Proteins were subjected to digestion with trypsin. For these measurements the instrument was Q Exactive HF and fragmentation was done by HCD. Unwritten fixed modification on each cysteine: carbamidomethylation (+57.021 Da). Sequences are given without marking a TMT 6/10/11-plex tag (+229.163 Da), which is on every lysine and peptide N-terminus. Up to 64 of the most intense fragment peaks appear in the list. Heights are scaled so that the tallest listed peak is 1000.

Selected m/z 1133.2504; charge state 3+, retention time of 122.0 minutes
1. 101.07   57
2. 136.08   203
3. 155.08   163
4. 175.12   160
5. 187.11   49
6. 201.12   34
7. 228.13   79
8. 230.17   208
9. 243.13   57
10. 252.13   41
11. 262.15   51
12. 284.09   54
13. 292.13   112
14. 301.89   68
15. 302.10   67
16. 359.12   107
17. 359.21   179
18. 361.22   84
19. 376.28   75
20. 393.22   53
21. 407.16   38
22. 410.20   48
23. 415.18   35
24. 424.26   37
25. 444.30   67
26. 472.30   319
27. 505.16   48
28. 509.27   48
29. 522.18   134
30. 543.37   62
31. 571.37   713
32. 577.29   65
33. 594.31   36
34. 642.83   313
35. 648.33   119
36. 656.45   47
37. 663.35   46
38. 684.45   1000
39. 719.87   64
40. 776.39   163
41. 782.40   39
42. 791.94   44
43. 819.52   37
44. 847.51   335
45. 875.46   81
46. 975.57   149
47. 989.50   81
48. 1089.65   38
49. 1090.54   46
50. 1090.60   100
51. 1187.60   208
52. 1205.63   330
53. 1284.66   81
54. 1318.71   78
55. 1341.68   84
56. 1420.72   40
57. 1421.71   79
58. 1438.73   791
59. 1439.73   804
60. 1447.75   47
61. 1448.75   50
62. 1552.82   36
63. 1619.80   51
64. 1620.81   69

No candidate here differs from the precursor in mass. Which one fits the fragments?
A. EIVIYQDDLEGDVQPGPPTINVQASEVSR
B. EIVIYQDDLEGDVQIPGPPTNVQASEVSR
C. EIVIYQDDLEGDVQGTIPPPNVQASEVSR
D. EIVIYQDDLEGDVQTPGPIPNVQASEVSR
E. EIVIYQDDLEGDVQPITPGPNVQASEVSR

B, sequence EIVIYQDDLEGDVQIPGPPTNVQASEVSR. Matched b and y ions by option: 19 for A, 26 for B, 19 for C, 19 for D and 20 for E.

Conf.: 99%
Annotation: 684.45 [b4]; 1439.73 [y14 isotope]; 1438.73 [y14]; 571.37 [b3]; 847.51 [b5]; 1205.63 [b8]; 472.30 [b2]; 642.83 [y12++]; 230.17 [intact tag]; 1187.60 [y11]; 136.08 [immonium Y]; 359.21 [b1]; 155.08 [PG internal]; 776.39 [y7]; 175.12 [y1]; 975.57 [b6]; 522.18 [YQDD internal]; 648.33 [y6]; 292.13 [YQ internal]; 359.12 [QDD internal]; 1090.60 [b7]; 1341.68 [y13]; 361.22 [y3]; 875.46 [y8]; 1284.66 [y12]; 989.50 [y9]; 228.13 [VQ internal]; 1421.71 [y14-NH3]; 1318.71 [b9]; 1620.81 [b12 isotope]; 444.30 [a2]; 302.10 [EGD internal]; 577.29 [y5]; 719.87 [y14++]; 543.37 [a3]; 243.13 [LE internal]; 101.07 [immonium Q]; 284.09 [EGD-H2O internal]; 1619.80 [b12]; 262.15 [y2]; 1448.75 [b10 isotope]; 187.11 [VS internal]; 410.20 [PPTN internal]; 509.27 [PPTNV internal]; 656.45 [a4]; 1447.75 [b10]; 252.13 [PGP internal]; 1420.72 [y14-H2O]; 407.16 [YQD internal]; 819.52 [a5]; 594.31 [y11++]; 415.18 [DLEG internal]